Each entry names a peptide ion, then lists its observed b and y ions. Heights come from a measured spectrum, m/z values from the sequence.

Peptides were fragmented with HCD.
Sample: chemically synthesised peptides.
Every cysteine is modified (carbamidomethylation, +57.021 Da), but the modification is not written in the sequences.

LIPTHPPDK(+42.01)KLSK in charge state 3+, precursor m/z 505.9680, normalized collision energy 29
147.113 : 0.03 [y1]
227.175 : 0.12 [b2]
234.145 : 0.03 [y2]
323.218 : 0.03 [y5++]
429.258 : 0.02 [y7++]
477.785 : 0.15 [y8++]
546.314 : 0.18 [y9++]
596.838 : 0.05 [y10++]
645.364 : 1.00 [y11++]
857.509 : 0.05 [y7]
954.562 : 0.40 [y8]

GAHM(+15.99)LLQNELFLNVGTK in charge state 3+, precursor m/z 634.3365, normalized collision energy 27
147.113 : 0.02 [y1]
248.160 : 0.03 [y2]
266.125 : 0.02 [b3]
305.182 : 0.10 [y3]
320.168 : 0.03 [b6++]
384.197 : 0.04 [b7++]
389.727 : 0.08 [y7++]
404.250 : 0.07 [y4]
413.160 : 0.04 [b4]
441.219 : 0.10 [b8++]
446.269 : 0.03 [y8++]
505.740 : 0.42 [b9++]
518.293 : 0.24 [y5]
526.244 : 0.11 [b5]
562.282 : 0.06 [b10++]
631.377 : 0.50 [y6]
635.816 : 0.02 [b11++]
639.328 : 0.21 [b6]
767.387 : 0.18 [b7]
778.446 : 1.00 [y7]
881.430 : 0.06 [b8]
891.530 : 0.43 [y8]
1010.472 : 0.19 [b9]
1020.572 : 0.08 [y9]
1123.556 : 0.05 [b10]
1134.615 : 0.09 [y10]

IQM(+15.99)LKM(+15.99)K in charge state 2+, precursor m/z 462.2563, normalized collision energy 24
147.113 : 0.47 [y1]
242.150 : 0.68 [b2]
294.148 : 0.16 [y2]
389.185 : 0.16 [b3]
405.714 : 0.84 [y6++]
422.243 : 0.21 [y3]
535.327 : 0.16 [y4]
682.363 : 1.00 [y5]
777.400 : 0.11 [b6]
810.421 : 0.16 [y6]

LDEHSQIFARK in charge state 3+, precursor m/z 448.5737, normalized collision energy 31
147.113 : 0.21 [y1]
229.118 : 0.16 [b2]
261.163 : 0.10 [y4++]
303.214 : 0.06 [y2]
355.659 : 0.05 [b6++]
374.251 : 0.25 [y3]
425.251 : 0.06 [y7++]
493.780 : 0.36 [y8++]
495.220 : 0.04 [b4]
521.319 : 0.65 [y4]
558.301 : 0.20 [y9++]
615.815 : 1.00 [y10++]
634.404 : 0.22 [y5]
710.310 : 0.19 [b6]
762.462 : 0.12 [y6]
849.494 : 0.34 [y7]